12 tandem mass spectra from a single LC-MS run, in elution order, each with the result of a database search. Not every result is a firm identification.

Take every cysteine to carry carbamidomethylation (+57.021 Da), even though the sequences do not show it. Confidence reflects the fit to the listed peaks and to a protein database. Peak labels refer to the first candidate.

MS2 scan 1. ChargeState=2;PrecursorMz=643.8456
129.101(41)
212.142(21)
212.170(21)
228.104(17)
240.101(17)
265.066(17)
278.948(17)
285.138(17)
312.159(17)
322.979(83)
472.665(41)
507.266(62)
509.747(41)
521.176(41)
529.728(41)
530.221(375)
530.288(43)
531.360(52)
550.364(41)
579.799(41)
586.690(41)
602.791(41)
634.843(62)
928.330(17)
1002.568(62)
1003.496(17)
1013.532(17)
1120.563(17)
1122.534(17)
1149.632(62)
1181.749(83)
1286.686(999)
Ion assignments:
- y4, 531.360
- y9, 1002.568
- y10, 1149.632
- b2, 285.138
- y1-18, 129.101
- prec-18(2+), 634.843
- prec, 1286.686
Best match: HFELGGDKKQK, 90%
Formula: C57H91N17O17

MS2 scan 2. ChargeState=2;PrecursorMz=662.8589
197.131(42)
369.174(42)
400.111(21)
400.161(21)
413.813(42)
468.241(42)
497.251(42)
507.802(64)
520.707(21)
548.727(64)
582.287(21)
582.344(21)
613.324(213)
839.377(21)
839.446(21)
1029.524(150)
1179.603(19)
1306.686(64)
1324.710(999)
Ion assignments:
- y9, 1029.524
- y11(2+), 613.324
- b2, 197.131
- b5, 468.241
- y7-18, 839.446
- prec, 1324.710
- int(PVGD), 369.174
Best match: VPVGDQPKDIEK, 90%
Formula: C58H97N15O20

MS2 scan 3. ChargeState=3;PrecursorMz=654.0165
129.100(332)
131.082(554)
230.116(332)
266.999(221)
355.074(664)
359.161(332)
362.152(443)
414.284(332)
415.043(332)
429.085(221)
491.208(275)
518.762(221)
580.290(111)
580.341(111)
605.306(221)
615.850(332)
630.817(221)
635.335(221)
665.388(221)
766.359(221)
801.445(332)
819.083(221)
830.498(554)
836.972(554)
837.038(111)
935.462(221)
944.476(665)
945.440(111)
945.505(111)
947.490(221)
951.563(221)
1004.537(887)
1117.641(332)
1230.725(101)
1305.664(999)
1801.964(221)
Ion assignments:
- y11, 1004.537
- y12, 1117.641
- y13, 1230.725
- y13(2+), 615.850
- y14(2+), 665.388
- y17(2+), 801.445
- y18(2+), 836.972
- y19, 1801.964
- b4, 359.161
- a2, 131.082
Best match: SAEAGNTVIIGGGDTATVAKK, 90%
Formula: C82H142N24O31

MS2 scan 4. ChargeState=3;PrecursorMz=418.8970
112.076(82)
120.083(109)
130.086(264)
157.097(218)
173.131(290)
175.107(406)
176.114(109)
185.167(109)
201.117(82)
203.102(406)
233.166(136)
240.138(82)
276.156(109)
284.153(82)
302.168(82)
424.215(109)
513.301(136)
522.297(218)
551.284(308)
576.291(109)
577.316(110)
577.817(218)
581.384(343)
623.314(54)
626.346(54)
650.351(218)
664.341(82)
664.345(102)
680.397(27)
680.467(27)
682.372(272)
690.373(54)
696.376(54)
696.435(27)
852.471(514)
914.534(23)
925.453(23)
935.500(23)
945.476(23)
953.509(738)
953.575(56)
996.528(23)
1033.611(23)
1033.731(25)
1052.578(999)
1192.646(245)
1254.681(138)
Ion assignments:
- y8, 953.509
- y9, 1052.578
- y10(2+), 577.316
- b2, 203.102
- b3, 302.168
- y1-17, 130.086
- y5-18, 664.345
- y8-18, 935.500
- a2, 175.107
Best match: TTVTGIEMFKK, 99%
Formula: C56H95N13O17S

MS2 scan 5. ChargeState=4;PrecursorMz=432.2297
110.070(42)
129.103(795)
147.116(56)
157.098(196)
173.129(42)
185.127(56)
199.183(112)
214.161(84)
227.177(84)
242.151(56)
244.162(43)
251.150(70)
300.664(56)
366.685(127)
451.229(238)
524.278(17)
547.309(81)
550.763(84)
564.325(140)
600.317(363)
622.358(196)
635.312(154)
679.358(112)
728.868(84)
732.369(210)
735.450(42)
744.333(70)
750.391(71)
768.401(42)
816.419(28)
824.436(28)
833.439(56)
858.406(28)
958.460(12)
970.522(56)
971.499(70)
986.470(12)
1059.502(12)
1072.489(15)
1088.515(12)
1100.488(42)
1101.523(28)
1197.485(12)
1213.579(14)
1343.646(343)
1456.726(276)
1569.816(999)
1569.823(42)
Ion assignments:
- y2, 244.162
- y5, 600.317
- y5(2+), 300.664
- y9(2+), 550.763
- y11, 1343.646
- y12, 1456.726
- y12(2+), 728.868
- y13, 1569.816
- b2, 157.098
- a2, 129.103
- int(LL), 227.177
- imm H, 110.070
Best match: GVLLDKEFSHPQMPK, 90%
Formula: C78H124N20O22S

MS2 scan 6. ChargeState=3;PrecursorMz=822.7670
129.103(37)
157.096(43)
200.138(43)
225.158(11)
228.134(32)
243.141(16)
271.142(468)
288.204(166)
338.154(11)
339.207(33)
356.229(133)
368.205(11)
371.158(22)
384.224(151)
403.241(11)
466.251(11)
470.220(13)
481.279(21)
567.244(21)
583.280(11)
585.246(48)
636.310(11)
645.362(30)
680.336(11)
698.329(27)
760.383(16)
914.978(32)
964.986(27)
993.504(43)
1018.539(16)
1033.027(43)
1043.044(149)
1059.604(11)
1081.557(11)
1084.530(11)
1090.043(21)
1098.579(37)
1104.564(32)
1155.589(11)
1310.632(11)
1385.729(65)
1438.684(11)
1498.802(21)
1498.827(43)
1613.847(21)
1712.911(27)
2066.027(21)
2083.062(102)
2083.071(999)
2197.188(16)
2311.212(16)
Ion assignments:
- y2, 288.204
- y5, 645.362
- y6, 760.383
- y9, 1104.564
- y12, 1385.729
- y13, 1498.827
- y14, 1613.847
- y15, 1712.911
- y17(2+), 964.986
- y18(2+), 993.504
- y19, 2083.062
- y20(2+), 1098.579
- y21(2+), 1155.589
- b2, 157.096
- b3, 271.142
- b4, 384.224
- b5, 481.279
- b11, 1081.557
- b21(2+), 1090.043
- y19-17, 2066.027
- y19-18(2+), 1033.027
- a2, 129.103
- a3, 243.141
- a4, 356.229
- int(NL-28), 200.138
- int(NL), 228.134
- int(PGTD), 371.158
- int(PGTDV), 470.220
- int(PGTDVD), 585.246
Best match: GVNLPGTDVDLPALSEKDKNDIR, 99%
Formula: C105H176N30O38

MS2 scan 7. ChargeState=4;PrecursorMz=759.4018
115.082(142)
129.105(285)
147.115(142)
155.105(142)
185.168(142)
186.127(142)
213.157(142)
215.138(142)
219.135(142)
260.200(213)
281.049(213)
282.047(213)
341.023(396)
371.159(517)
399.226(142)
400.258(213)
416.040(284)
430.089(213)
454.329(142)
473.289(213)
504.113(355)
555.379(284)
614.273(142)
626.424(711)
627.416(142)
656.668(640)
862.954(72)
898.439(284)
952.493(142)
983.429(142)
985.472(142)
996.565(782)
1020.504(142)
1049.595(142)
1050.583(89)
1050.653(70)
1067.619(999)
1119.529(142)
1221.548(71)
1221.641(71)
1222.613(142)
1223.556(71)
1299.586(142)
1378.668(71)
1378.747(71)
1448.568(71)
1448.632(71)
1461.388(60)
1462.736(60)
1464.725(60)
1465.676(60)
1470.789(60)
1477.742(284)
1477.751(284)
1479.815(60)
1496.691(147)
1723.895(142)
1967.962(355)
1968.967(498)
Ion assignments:
- y1, 147.115
- y2, 260.200
- y10, 1222.613
- y12, 1378.668
- y13, 1477.751
- y15, 1723.895
- y17, 1967.962
- y17(3+), 656.668
- b5, 555.379
- b6, 626.424
- b10, 996.565
- b11, 1067.619
- b11-18, 1049.595
- b11-17, 1050.583
- int(IT), 215.138
- int(PSAD), 371.159
- y17+i, 1968.967
Best match: KVIITAPSADAPM(+15.99)FVVGVNEDKYTPDLK, 90%
Formula: C137H220N32O43S

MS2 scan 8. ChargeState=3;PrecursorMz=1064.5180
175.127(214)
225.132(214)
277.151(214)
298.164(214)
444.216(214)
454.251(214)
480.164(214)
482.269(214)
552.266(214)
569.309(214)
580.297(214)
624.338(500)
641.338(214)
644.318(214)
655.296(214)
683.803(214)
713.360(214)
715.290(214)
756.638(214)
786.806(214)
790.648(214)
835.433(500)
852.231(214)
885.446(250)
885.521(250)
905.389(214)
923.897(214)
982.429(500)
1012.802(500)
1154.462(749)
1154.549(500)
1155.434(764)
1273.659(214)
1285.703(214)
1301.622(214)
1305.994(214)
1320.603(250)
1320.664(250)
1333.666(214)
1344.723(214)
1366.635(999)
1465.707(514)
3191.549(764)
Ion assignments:
- y9, 982.429
- y11, 1154.462
- y13, 1366.635
- y13(2+), 683.803
- y14, 1465.707
- b5, 482.269
- b7, 624.338
- b14-18(2+), 713.360
- b25-17(2+), 1320.664
- prec, 3191.549
Best match: GVPEVAAEYRDAGKPWVVIGDENFGEGSSR, 60%; alternatively anything else, 40%

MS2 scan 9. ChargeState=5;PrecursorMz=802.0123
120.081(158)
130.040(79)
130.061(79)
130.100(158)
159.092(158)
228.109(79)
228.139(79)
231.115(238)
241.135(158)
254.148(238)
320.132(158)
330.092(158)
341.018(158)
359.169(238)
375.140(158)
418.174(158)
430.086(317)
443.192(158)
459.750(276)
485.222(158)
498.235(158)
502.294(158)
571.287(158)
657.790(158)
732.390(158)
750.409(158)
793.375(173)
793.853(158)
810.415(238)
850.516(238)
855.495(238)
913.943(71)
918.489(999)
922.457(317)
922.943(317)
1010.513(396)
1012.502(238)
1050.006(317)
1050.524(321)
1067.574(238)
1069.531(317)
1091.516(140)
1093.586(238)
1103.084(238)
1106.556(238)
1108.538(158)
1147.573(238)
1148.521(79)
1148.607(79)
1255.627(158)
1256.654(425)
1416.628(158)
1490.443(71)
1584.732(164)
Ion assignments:
- y6, 750.409
- y8, 918.489
- y8(2+), 459.750
- b6, 732.390
- b16(2+), 922.457
- b19(2+), 1050.006
- b20(2+), 1106.556
- b16-17(2+), 913.943
- b18-18(2+), 1012.502
- imm F, 120.081
Best match: IFKDIDHNTTSHTFVSPTGLLSATQFTQPALTLM(+15.99)EK, 60%; alternatively anything else, 40%

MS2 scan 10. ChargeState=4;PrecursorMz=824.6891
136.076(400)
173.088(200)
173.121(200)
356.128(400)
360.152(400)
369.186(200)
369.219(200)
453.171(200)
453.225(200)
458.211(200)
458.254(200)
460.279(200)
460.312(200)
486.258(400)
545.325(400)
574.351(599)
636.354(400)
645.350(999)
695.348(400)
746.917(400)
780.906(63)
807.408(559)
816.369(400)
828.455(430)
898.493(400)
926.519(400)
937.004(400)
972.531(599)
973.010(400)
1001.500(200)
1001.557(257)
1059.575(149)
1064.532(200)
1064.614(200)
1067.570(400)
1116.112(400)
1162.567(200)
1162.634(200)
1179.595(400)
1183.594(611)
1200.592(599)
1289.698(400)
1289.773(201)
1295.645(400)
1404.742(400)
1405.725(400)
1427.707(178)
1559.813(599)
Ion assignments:
- y4, 460.312
- y5, 574.351
- y6(2+), 369.219
- y9, 1067.570
- y25(3+), 898.493
- b14, 1559.813
- b17(2+), 937.004
- b18(2+), 972.531
- y13-18, 1405.725
- b15-17(2+), 828.455
- imm Y, 136.076
Best match: FRAVEALFRPSDLGLEAAGIDQTTYNSIIK, 90%
Formula: C148H235N39O46

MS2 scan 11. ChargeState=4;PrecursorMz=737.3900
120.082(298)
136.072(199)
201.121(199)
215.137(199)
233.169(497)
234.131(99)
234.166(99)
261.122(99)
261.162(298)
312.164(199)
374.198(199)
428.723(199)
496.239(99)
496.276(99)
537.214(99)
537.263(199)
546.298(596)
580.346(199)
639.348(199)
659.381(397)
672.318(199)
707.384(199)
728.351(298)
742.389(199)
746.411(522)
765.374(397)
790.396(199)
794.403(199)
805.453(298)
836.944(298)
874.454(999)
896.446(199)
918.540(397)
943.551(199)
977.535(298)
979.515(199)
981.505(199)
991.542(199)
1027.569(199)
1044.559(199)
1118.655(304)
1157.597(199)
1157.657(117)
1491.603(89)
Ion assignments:
- y4, 546.298
- y5, 659.381
- y6, 746.411
- y7, 874.454
- y9, 1044.559
- y10, 1157.657
- b2, 261.162
- y7-18(2+), 428.723
- y9-17, 1027.569
- y17-17(2+), 981.505
- a2, 233.169
- imm F, 120.082
Best match: FIPYLYNGLQHSLQDIGIQSIEELR, 90%
Formula: C135H208N34O40

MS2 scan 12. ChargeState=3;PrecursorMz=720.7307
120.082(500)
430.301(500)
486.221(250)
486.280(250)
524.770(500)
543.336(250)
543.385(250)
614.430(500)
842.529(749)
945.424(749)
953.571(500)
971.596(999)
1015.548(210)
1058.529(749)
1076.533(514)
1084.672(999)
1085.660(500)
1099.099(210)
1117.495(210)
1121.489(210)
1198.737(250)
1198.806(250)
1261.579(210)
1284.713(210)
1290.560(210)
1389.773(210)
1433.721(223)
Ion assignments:
- y4, 430.301
- y5, 543.385
- y6, 614.430
- y8, 842.529
- y9, 971.596
- y10, 1084.672
- b9, 1076.533
- y9-18, 953.571
- b8-18, 945.424
- b9-18, 1058.529
- imm F, 120.082
Best match: EKVEFQDSIIEDLALLGIK, 90%
Formula: C98H162N22O32

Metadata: Experimental condition: organism: Schwanniomyces etchellsii; strain: CECT 11406; material: yeast cells. The protease here was trypsin. Instrument of acquisition: TripleTOF 6600+.